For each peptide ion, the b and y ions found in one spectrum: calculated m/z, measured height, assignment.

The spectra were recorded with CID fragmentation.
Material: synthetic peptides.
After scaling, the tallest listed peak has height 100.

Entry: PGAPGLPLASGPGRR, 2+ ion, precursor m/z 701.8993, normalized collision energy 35
#1 226.12  8 [b3]
#2 323.17  3 [b4]
#3 331.22  1 [y2]
#4 350.70  1 [y7++]
#5 380.19  10 [b5]
#6 388.24  1 [y3]
#7 407.24  1 [y8++]
#8 455.76  10 [y9++]
#9 485.29  4 [y4]
#10 493.28  27 [b6]
#11 512.31  6 [y10++]
#12 540.82  3 [y11++]
#13 542.32  6 [y5]
#14 589.34  100 [y12++]
#15 614.84  5 [b14++]
#16 624.86  25 [y13++]
#17 629.35  8 [y6]
#18 653.37  19 [y14++]
#19 703.41  1 [b8]
#20 774.45  5 [b9]
#21 813.47  2 [y8]
#22 861.48  3 [b10]
#23 910.52  32 [y9]
#24 918.50  2 [b11]
#25 1015.56  1 [b12]
#26 1023.61  2 [y10]
#27 1072.58  1 [b13]
#28 1080.63  2 [y11]
#29 1177.68  5 [y12]
#30 1228.68  27 [b14]
#31 1248.72  1 [y13]
#32 1305.74  1 [y14]

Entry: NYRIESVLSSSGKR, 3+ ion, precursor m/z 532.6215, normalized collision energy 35
#1 175.12  26 [y1]
#2 224.14  3 [y4++]
#3 267.65  7 [y5++]
#4 274.15  9 [b4++]
#5 278.11  3 [b2]
#6 303.21  5 [y2]
#7 311.17  14 [y6++]
#8 338.67  7 [b5++]
#9 360.24  17 [y3]
#10 367.71  19 [y7++]
#11 382.19  6 [b6++]
#12 417.25  25 [y8++]
#13 431.72  13 [b7++]
#14 434.21  10 [b3]
#15 447.27  32 [y4]
#16 488.27  34 [b8++]
#17 525.28  4 [y10++]
#18 534.30  1 [y5]
#19 547.30  5 [b4]
#20 575.30  13 [b10++]
#21 618.81  6 [b11++]
#22 621.33  100 [y6]
#23 647.33  5 [b12++]
#24 659.88  11 [y12++]
#25 676.34  25 [b5]
#26 711.37  9 [b13++]
#27 734.42  31 [y7]
#28 741.41  11 [y13++]
#29 763.37  18 [b6]
#30 833.48  3 [y8]
#31 862.44  59 [b7]
#32 920.52  2 [y9]
#33 975.53  10 [b8]
#34 1049.56  1 [y10]
#35 1062.56  2 [b9]
#36 1149.59  1 [b10]
#37 1236.62  1 [b11]

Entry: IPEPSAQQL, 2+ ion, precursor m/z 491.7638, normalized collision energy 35
#1 211.14  2 [b2]
#2 260.16  27 [y2]
#3 340.19  24 [b3]
#4 388.22  10 [y3]
#5 437.24  4 [b4]
#6 459.26  6 [y4]
#7 524.27  8 [b5]
#8 546.29  1 [y5]
#9 595.31  27 [b6]
#10 643.34  26 [y6]
#11 723.37  74 [b7]
#12 772.38  1 [y7]
#13 851.43  100 [b8]
#14 869.44  2 [y8]

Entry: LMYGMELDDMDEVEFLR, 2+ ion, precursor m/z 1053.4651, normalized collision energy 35
#1 408.20  2 [b3]
#2 435.27  14 [y3]
#3 465.22  2 [b4]
#4 564.31  32 [y4]
#5 577.26  1 [y9++]
#6 596.26  5 [b5]
#7 663.38  19 [y5]
#8 691.32  2 [y11++]
#9 725.30  13 [b6]
#10 792.43  19 [y6]
#11 821.36  4 [y13++]
#12 838.38  15 [b7]
#13 849.87  4 [y14++]
#14 907.45  39 [y7]
#15 931.40  100 [y15++]
#16 953.41  17 [b8]
#17 996.92  6 [y16++]
#18 1038.49  20 [y8]
#19 1068.44  6 [b9]
#20 1153.52  39 [y9]
#21 1199.48  9 [b10]
#22 1268.55  87 [y10]
#23 1314.51  10 [b11]
#24 1381.63  58 [y11]
#25 1443.55  8 [b12]
#26 1510.67  42 [y12]
#27 1542.62  18 [b13]
#28 1641.71  10 [y13]
#29 1671.66  10 [b14]
#30 1698.73  18 [y14]
#31 1818.73  5 [b15]
#32 1861.80  5 [y15]
#33 1931.81  9 [b16]

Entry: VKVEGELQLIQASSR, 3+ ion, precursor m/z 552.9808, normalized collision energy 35
#1 175.10  3 [y3++]
#2 175.12  3 [y1]
#3 210.61  1 [y4++]
#4 228.17  7 [b2]
#5 257.16  1 [b5++]
#6 262.15  13 [y2]
#7 274.64  18 [y5++]
#8 327.24  2 [b3]
#9 331.19  25 [y6++]
#10 349.18  55 [y3]
#11 378.22  3 [b7++]
#12 387.73  13 [y7++]
#13 420.22  86 [y4]
#14 442.25  30 [b8++]
#15 451.76  11 [y8++]
#16 456.28  7 [b4]
#17 498.79  100 [b9++]
#18 508.30  21 [y9++]
#19 513.30  6 [b5]
#20 548.28  100 [y5]
#21 555.33  2 [b10++]
#22 601.33  8 [y11++]
#23 619.36  81 [b11++]
#24 642.35  24 [b6]
#25 654.88  54 [b12++]
#26 661.36  49 [y6]
#27 665.85  8 [y12++]
#28 698.40  27 [b13++]
#29 715.39  4 [y13++]
#30 741.91  4 [b14++]
#31 755.43  16 [b7]
#32 774.45  23 [y7]
#33 883.49  30 [b8]
#34 902.51  2 [y8]
#35 996.57  46 [b9]
#36 1109.66  16 [b10]
#37 1144.63  1 [y10]

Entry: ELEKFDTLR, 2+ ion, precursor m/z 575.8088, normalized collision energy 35
#1 175.12  6 [y1]
#2 243.13  5 [b2]
#3 288.20  4 [y2]
#4 324.17  1 [b5++]
#5 326.18  2 [y5++]
#6 372.18  5 [b3]
#7 381.69  5 [b6++]
#8 389.25  48 [y3]
#9 390.22  32 [y6++]
#10 454.75  16 [y7++]
#11 500.27  3 [b4]
#12 504.28  44 [y4]
#13 511.29  29 [y8++]
#14 647.34  4 [b5]
#15 651.35  100 [y5]
#16 762.37  21 [b6]
#17 779.44  39 [y6]
#18 863.41  1 [b7]
#19 908.48  23 [y7]
#20 976.50  4 [b8]
#21 1021.57  1 [y8]

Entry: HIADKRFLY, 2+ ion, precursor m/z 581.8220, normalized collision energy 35
#1 182.08  12 [y1]
#2 219.11  1 [b4++]
#3 251.15  43 [b2]
#4 283.16  1 [b5++]
#5 295.17  3 [y2]
#6 322.19  4 [b3]
#7 361.21  2 [b6++]
#8 363.72  1 [y5++]
#9 421.23  6 [y6++]
#10 434.74  7 [b7++]
#11 437.21  42 [b4]
#12 442.23  4 [y3]
#13 491.29  91 [b8++]
#14 513.29  29 [y8++]
#15 565.31  28 [b5]
#16 598.33  10 [y4]
#17 721.41  8 [b6]
#18 726.43  75 [y5]
#19 841.46  12 [y6]
#20 868.48  2 [b7]
#21 912.49  100 [y7]
#22 981.56  9 [b8]
#23 1025.58  11 [y8]

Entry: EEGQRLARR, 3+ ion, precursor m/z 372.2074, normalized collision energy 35
#1 166.11  3 [y2++]
#2 175.12  40 [y1]
#3 258.17  5 [y4++]
#4 259.09  16 [b2]
#5 300.64  1 [b5++]
#6 316.11  2 [b3]
#7 331.22  19 [y2]
#8 336.22  4 [y5++]
#9 357.18  19 [b6++]
#10 400.25  13 [y6++]
#11 402.26  6 [y3]
#12 428.76  100 [y7++]
#13 470.75  28 [b8++]
#14 493.29  23 [y8++]
#15 515.34  5 [y4]
#16 600.27  4 [b5]
#17 784.39  2 [b7]

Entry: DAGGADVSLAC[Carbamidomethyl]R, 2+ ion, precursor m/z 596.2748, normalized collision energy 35
#1 175.12  3 [y1]
#2 187.07  3 [b2]
#3 244.09  7 [b3]
#4 301.11  11 [b4]
#5 335.15  24 [y2]
#6 353.19  4 [y6++]
#7 372.15  25 [b5]
#8 406.19  42 [y3]
#9 446.22  1 [y8++]
#10 474.73  2 [y9++]
#11 487.18  19 [b6]
#12 503.24  45 [y10++]
#13 519.27  24 [y4]
#14 538.76  8 [y11++]
#15 586.25  75 [b7]
#16 606.30  100 [y5]
#17 673.28  14 [b8]
#18 705.37  33 [y6]
#19 786.36  17 [b9]
#20 820.40  56 [y7]
#21 857.40  17 [b10]
#22 891.44  15 [y8]
#23 948.46  11 [y9]
#24 1005.48  9 [y10]
#25 1017.43  9 [b11]

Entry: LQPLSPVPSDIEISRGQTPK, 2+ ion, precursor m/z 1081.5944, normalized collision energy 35
#1 339.20  1 [b3]
#2 345.21  1 [y3]
#3 452.29  2 [b4]
#4 530.29  1 [y5]
#5 539.32  4 [b5]
#6 622.34  1 [y11++]
#7 636.37  1 [b6]
#8 665.85  1 [y12++]
#9 686.39  3 [y6]
#10 714.38  2 [y13++]
#11 735.44  4 [b7]
#12 773.43  3 [y7]
#13 812.44  4 [y15++]
#14 832.49  1 [b8]
#15 845.46  1 [b16++]
#16 855.95  6 [y16++]
#17 886.51  6 [y8]
#18 909.49  2 [b17++]
#19 912.50  1 [y17++]
#20 919.52  1 [b9]
#21 961.02  100 [y18++]
#22 1008.54  3 [b19++]
#23 1015.55  5 [y9]
#24 1025.05  2 [y19++]
#25 1034.55  7 [b10]
#26 1128.64  19 [y10]
#27 1147.64  1 [b11]
#28 1243.66  1 [y11]
#29 1276.68  1 [b12]
#30 1389.76  1 [b13]
#31 1427.75  24 [y13]
#32 1476.79  2 [b14]
#33 1526.82  2 [y14]
#34 1623.87  18 [y15]
#35 1632.90  1 [b15]
#36 1689.92  1 [b16]
#37 1710.90  6 [y16]
#38 1817.98  2 [b17]
#39 1823.99  1 [y17]
#40 1919.02  3 [b18]
#41 1921.04  4 [y18]